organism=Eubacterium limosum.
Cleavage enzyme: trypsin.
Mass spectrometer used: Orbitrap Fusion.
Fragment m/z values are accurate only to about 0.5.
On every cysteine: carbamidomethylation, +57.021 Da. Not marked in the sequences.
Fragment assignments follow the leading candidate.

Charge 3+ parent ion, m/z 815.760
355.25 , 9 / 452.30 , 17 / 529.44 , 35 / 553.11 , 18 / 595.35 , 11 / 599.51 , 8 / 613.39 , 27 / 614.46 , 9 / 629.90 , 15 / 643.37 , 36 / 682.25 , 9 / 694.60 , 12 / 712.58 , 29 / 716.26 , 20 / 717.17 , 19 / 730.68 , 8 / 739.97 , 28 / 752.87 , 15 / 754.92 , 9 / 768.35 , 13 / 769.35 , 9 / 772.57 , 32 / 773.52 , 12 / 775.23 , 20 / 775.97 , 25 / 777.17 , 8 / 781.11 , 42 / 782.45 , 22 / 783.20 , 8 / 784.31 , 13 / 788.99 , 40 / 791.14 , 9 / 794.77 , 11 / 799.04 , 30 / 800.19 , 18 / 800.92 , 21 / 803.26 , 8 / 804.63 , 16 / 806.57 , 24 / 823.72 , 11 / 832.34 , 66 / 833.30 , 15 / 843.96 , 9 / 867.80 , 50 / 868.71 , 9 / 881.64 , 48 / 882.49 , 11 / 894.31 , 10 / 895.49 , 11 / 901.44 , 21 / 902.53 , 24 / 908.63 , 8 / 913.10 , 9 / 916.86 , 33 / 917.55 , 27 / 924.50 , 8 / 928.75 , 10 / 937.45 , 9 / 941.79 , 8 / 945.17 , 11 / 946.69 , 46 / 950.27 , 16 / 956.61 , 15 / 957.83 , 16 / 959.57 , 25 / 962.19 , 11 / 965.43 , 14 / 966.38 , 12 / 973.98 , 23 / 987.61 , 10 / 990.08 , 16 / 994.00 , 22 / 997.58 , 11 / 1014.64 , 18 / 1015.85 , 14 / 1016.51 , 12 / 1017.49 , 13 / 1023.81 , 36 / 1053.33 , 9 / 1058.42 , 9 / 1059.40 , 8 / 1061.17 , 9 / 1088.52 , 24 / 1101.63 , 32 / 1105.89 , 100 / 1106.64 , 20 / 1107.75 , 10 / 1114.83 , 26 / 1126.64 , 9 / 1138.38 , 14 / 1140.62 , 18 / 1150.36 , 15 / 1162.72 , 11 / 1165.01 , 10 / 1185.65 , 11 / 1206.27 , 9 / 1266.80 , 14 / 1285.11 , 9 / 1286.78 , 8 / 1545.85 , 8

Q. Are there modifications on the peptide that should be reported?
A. No modification to report.

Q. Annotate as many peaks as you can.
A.
529.44 → y5
595.35 → b6-H2O
613.39 → b6
614.46 → b6+i
643.37 → y6
712.58 → b7
772.57 → y7
773.52 → y7+i
867.80 → y16²⁺
901.44 → y8
916.86 → y17²⁺
973.98 → y18²⁺
997.58 → y9-NH3
1014.64 → y9
1023.81 → y19²⁺
1058.42 → b20²⁺
1105.89 → b21-H2O²⁺
1114.83 → b21²⁺
1126.64 → b11
1138.38 → y21²⁺
1150.36 → b22²⁺

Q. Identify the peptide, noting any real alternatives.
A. GIVETIVGDELSAFLEENPTIAK - 0.99